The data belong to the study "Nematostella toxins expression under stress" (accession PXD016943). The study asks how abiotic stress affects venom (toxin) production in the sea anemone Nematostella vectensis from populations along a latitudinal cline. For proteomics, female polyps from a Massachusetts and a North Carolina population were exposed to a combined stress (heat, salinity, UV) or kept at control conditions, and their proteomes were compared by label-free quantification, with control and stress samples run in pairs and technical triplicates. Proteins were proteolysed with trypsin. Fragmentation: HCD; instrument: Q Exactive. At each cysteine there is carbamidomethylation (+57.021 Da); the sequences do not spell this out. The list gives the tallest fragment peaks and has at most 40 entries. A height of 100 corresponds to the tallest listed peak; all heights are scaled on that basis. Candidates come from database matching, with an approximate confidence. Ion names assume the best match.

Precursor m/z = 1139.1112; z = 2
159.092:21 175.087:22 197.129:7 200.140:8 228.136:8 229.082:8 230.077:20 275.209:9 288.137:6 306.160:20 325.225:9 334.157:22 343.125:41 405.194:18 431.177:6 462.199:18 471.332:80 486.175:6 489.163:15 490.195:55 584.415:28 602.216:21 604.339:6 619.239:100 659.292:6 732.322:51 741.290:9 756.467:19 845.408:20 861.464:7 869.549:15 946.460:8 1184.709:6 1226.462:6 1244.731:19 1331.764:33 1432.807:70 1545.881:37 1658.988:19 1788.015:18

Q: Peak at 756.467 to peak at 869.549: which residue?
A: The spacing comes out at 113.082. That corresponds to leucine or isoleucine (L/I), residue mass 113.084.

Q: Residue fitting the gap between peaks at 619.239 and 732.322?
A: The residue mass of leucine or isoleucine (L/I) is 113.084, which matches the gap of 113.083.

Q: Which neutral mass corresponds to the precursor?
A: Using (m/z − 1.00728) × 2, the mass is 2276.208 Da.

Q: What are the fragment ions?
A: 619.239 b5, 471.332 y4, 1432.807 y13, 490.195 b4, 732.322 b6, 343.125 b3, 1545.881 y14, 1331.764 y12, 584.415 y5, 602.216 b5-NH3, 845.408 b7, 230.077 internal DN, 756.467 y7, 1244.731 y11, 1658.988 y15, 462.199 a4, 1788.015 y16, 869.549 y8, 325.225 internal PVK, 275.209 y2, 946.460 b8, 229.082 b2, 197.129 internal PV

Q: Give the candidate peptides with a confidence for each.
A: (+42.01)-ADNFELLTSFEVLGDIPVKK - confident, 99%

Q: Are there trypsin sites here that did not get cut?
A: Uncut after K19; total 1.

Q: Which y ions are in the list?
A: y2, y4, y5, y7, y8, y11, y12, y13, y14, y15 and y16.

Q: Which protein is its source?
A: Peptidase M16 C-terminal domain-containing protein (NEMVEDRAFT_v1g246739, A7SQB7), residues 2 to 21.

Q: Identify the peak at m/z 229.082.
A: m/z: 229.082 | Ion: b2 | Description: the first 2 residues (AD), charge 1+